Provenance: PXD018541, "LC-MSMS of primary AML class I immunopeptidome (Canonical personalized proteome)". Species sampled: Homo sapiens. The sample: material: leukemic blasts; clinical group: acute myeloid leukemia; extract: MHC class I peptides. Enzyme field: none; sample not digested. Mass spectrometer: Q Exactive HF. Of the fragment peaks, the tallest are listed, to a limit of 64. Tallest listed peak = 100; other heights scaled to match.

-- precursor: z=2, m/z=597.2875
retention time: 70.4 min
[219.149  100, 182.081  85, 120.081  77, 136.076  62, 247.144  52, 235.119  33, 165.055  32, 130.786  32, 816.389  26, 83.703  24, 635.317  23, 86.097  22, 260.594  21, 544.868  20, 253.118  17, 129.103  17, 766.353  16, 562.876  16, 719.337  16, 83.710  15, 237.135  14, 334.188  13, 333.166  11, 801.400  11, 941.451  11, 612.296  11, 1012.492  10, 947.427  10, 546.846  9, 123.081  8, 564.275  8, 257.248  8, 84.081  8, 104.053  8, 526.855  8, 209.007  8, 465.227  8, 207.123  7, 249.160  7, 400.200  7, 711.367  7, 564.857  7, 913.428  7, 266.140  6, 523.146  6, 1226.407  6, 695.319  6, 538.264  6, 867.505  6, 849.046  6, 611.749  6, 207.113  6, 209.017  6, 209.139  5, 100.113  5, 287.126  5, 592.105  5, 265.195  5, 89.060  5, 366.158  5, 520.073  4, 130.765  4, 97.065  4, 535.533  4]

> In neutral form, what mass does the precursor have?
Evaluating 2 × (m/z − 1.00728) gives 1192.560 Da.

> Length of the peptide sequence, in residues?
The peptide is 10 residues long.

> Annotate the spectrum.
182.081 = y1, 253.118 = y2, 719.337 = y6, 816.389 = y7, 947.427 = y8, 247.144 = b2, 612.296 = b5, 711.367 = b6, 941.451 = b8, 1012.492 = b9, 219.149 = a2, 207.123 = internal PH-CO, 209.139 = internal HV-CO, 235.119 = internal PH, 237.135 = internal HV, 334.188 = internal PHV, 366.158 = internal MPH, 465.227 = internal MPHV, 564.275 = internal PHVTE, 635.317 = internal PHVTEA, 104.053 = immonium M, 120.081 = immonium F, 136.076 = immonium Y

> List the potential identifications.
VFMPHVTEAY - 99%

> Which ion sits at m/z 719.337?
The peak at m/z 719.337 belongs to y6, i.e. the last 6 residues (HVTEAY), charge 1+.